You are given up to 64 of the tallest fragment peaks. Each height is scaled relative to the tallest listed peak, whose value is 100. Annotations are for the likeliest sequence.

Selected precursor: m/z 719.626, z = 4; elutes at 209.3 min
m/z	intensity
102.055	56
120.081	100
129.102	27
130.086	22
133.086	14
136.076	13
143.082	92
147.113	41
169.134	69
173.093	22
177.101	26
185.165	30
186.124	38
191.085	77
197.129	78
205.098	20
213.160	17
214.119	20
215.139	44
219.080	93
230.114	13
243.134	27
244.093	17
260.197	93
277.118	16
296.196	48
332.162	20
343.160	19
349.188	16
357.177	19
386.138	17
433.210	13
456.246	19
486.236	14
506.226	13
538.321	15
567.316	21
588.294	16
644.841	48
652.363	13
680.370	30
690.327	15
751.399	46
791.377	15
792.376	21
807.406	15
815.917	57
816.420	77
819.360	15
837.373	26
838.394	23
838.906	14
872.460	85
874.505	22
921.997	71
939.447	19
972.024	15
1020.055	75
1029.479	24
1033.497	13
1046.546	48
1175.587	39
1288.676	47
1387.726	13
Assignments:
y1 +K: 147.113
y2 +L: 260.197
y7: 874.505
y9 +GD: 1046.546
y10 +E: 1175.587
y10++: 588.294
y11 +L: 1288.676
y11++: 644.841
y12 +V: 1387.726
y13++ +N: 751.399
y14++ +E: 815.917
y15++ +I: 872.460
y16++ +V: 921.997
y18++ +PV: 1020.055
y18+++: 680.370
b2 +SM: 219.080
b3 +I: 332.162
b4 +T: 433.210
b8: 837.373
b10 +PV: 1033.497
y1-H2O: 129.102
y1-NH3: 130.086
y14-NH3++: 807.406
b5-H2O: 486.236
b7-H2O: 690.327
b8-H2O: 819.360
a2: 191.085
PV-CO internal: 169.134
TA internal: 173.093
GF-CO internal: 177.101
VI-CO internal: 185.165
NV-CO internal: 186.124
PV internal: 197.129
GF internal: 205.098
VI internal: 213.160
NV internal: 214.119
IT internal: 215.139
TAG internal: 230.114
IE internal: 243.134
EN internal: 244.093
FE internal: 277.118
PVV internal: 296.196
ENV internal: 343.160
IEN internal: 357.177
VIEN internal: 456.246
PVVIE internal: 538.321
PVVIEN internal: 652.363
imm. E: 102.055
imm. F: 120.081
y14++ isotope: 816.420
Candidate sequences:
  SMITAGFEPVVIENVLEGDELRTDLK (prob. 99%)
PTMs: none; Monoisotopic mass: 2874.4685 Da; Bonds covered: 15 of 25; Protein's organism: Homo sapiens; Order not shown by the fragments: S1-M2, A5-E8, P9-V10, G18-D19, E20-D24

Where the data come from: Taxonomy: Homo sapiens. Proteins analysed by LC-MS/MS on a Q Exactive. The sample: method: Q Exactive, LC-MS/MS. Protein digestion was performed with trypsin. Precursors were fragmented using HCD.